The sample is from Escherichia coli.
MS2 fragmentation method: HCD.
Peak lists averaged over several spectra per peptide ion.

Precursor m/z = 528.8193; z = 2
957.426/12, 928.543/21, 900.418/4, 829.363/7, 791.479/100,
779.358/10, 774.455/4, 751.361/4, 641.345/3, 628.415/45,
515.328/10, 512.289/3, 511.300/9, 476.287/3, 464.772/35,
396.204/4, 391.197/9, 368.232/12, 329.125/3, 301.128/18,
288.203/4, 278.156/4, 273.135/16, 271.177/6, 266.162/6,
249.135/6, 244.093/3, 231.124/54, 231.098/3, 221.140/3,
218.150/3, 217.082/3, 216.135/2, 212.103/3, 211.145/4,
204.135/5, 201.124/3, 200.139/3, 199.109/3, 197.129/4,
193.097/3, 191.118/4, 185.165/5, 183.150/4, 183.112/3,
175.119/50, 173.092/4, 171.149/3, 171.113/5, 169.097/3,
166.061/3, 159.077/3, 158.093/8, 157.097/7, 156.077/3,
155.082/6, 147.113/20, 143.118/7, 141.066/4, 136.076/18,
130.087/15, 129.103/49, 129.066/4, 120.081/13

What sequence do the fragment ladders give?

The precursor ion (m/z 528.8193, charge 2+) has a neutral mass of 1055.624 Da.

y fragments, read from the C-terminus, starting with one water and one proton (19.018):
y1 175.119: +156.101 = R
y2 288.203: +113.084 = L/I
y4 515.328: +227.125 = a mass that would fit A + R, or L/I + N, or Q + V
y5 628.415: +113.087 = L/I
y6 791.479: +163.064 = Y
y7 928.543: +137.064 = H
End of the y ladder to MH+: 128.09 = K

These steps get as far as KHYL<227.125>LR, leaving the gaps open. Read L as L or I.

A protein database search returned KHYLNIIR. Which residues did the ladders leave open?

NI weighs 227.127, for the gap of 227.125.
Its calculated mass is 1055.624 Da, and the precursor gives 1055.624.

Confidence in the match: 0.99
Annotated peaks:
136.076,Imm-Y
158.093,y1-NH3
175.119,y1
249.135,b2-NH3
266.162,b2
271.177,y2-NH3
273.135,int HY-CO
288.203,y2
301.128,int HY
391.197,int YLN
464.772,y7^2+
515.328,y4
628.415,y5
774.455,y6-NH3
791.479,y6
928.543,y7